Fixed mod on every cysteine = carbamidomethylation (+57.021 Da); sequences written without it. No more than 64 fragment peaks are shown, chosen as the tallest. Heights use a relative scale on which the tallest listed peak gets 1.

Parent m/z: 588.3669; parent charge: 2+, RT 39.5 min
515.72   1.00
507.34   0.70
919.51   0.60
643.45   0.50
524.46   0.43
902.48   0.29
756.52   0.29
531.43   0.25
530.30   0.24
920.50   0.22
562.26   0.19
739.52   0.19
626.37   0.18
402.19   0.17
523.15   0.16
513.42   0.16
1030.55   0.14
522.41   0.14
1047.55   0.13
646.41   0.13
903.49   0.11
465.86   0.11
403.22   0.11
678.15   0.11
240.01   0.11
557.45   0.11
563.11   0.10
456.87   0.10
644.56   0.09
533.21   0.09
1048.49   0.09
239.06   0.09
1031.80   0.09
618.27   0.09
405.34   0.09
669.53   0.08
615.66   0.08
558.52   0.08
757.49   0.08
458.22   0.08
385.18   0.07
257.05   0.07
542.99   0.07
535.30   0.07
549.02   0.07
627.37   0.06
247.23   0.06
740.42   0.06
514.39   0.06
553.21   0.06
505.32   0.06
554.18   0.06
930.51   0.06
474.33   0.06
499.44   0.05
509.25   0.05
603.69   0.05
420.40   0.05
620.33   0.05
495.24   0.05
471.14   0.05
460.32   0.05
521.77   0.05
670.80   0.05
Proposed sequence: KQYIIKRLN
P(correct): 99%
Monoisotopic mass: 1174.7186 Da | Intensity explained: 48% | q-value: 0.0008 | From protein: Fatty acid synthase subunit beta (fas1, Q9UUG0) | Taxon: Schizosaccharomyces pombe | Precursor neutral mass: 1174.719 Da | Termini: one end was not made by the enzyme
Fragment ions: 530.30 y4, 643.45 y5, 756.52 y6, 919.51 y7, 460.32 y7^2, 1047.55 y8, 524.46 y8^2, 257.05 b2, 533.21 b4, 646.41 b5, 930.51 b7, 465.86 b7^2, 522.41 b8^2, 385.18 y3-17, 626.37 y5-17, 902.48 y7-17, 1030.55 y8-17, 239.06 b2-18, 240.01 b2-17, 505.32 a4, 402.19 y3 or b3-18, 627.37 y5-17 13C, 644.56 y5 13C, 903.49 y7-17 13C, 920.50 y7 13C, 1048.49 y8 13C

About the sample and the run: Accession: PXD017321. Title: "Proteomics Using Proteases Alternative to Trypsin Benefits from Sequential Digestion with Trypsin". The sample is from Schizosaccharomyces pombe OY26. Run on LTQ Orbitrap Elite, fragmented with CID. Fragments were measured at unit resolution, so match them within 0.5 m/z.